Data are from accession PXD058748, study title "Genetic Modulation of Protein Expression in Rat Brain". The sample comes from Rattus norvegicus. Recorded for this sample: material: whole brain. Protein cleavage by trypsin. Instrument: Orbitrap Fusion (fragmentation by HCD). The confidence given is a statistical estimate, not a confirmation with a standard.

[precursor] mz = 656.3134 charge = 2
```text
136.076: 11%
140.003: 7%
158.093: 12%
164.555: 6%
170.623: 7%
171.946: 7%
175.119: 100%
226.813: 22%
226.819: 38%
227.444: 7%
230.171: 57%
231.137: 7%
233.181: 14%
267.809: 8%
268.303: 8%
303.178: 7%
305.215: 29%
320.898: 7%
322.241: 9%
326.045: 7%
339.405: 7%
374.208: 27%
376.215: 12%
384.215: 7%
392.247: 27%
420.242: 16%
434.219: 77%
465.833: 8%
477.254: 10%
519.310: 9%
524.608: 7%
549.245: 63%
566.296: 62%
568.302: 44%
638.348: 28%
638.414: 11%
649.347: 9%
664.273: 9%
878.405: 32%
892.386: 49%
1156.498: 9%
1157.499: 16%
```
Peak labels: 175.119: y1 +R, 303.178: y2 +Q, 434.219: y3 +M, 549.245: y4 +D, 664.273: y5 +D, 892.386: y7 +VE, 420.242: b1 +(+304.21)-D, 519.310: b2 +V, 878.405: b5 +EDD, 158.093: y1-NH3, 392.247: a1, 305.215: cleaved tag
ID: (+304.21)-DVEDDMQR
Chance of being right: 99%
Alternative assignments: none
Formula: C46[13C]7H87N13[15N]2O21S; Precursor mass error: +1.9 ppm; Backbone bonds with an ion: 7 of 7; Species: Rattus norvegicus; Measured neutral mass: 1310.612 Da; Order not shown by the fragments: none